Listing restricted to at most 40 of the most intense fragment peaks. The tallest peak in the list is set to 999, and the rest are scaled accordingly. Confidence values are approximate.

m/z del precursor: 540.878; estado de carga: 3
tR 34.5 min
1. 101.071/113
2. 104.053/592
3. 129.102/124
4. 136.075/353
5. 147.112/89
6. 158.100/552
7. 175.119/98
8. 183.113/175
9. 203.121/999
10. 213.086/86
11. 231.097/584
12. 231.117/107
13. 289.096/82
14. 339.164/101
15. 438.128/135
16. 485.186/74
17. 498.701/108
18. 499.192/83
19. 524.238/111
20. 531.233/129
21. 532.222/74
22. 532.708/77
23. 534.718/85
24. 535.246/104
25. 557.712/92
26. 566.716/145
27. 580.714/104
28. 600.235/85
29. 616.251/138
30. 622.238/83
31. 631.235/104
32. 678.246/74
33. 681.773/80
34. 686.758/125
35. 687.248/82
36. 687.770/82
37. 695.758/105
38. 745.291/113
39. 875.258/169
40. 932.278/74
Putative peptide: MVETALTPDAC(+57.02)YPD with a calcium ion in place of two protons (+37.947 Da); the site is not settled, probability 0.40
Neutral mass: 1619.612 Da
Fragment ions:
- y2, 231.097
- y7, 875.258
- b2, 231.117
- y2-H2O, 213.086
- a2, 203.121
- immonium M, 104.053
- immonium Y, 136.075

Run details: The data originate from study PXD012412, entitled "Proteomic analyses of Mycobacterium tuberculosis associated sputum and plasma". Organisms in this study: Mycobacterium tuberculosis and Homo sapiens. Proteins digested by filter-aided sample preparation (FASP) with trypsin; shotgun LC-MS/MS on an Ultimate 3000 nano-LC coupled to a Q Exactive mass spectrometer, data-dependent acquisition. Recorded for this sample: material: blood plasma; extract: FASP tryptic digest. Protein cleavage by trypsin. Fragmentation was carried out by HCD, with Q Exactive as the instrument.